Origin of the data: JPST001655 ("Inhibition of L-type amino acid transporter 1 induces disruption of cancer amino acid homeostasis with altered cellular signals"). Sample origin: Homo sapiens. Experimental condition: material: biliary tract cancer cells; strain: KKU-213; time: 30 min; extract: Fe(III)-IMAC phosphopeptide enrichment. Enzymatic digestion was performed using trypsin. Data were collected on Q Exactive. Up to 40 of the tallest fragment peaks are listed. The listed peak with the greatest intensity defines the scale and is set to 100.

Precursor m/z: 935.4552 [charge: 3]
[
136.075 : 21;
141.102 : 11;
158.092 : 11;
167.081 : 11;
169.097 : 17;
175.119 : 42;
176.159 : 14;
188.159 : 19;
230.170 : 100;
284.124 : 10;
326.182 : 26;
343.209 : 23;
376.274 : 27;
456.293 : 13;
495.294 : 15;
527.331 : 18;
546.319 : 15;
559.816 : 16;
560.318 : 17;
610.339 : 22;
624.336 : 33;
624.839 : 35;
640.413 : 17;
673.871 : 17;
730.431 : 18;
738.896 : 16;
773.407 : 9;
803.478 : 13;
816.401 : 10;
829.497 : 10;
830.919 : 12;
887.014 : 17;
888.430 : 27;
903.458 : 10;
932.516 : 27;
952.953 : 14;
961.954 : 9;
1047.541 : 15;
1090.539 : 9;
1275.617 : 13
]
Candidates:
#1 [TMT6plex]-WK[TMT6plex]SEEEVES[Phospho]DDEYLALPAR | confident, 99%
Mass error: +2.8 ppm | Cleavages seen: 12 of 18 | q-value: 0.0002 | Protein: Centrosomal protein of 68 kDa (CEP68, Q76N32) | Neutral mass: 2803.344 Da
Ions assigned:
ion	m/z
cleaved tag	230.170
y1	175.119
b6++ isotope	624.839
b6++	624.336
y8	932.516
y3-NH3	326.182
y3	343.209
immonium Y	136.075
y5	527.331
b5++ isotope	560.318
internal-PA	169.097
y6	640.413
b7++	673.871
b5++	559.816
b4++	495.294
y9	1047.541
y4	456.293
y7	803.478
y1-NH3	158.092
internal-PA-CO	141.102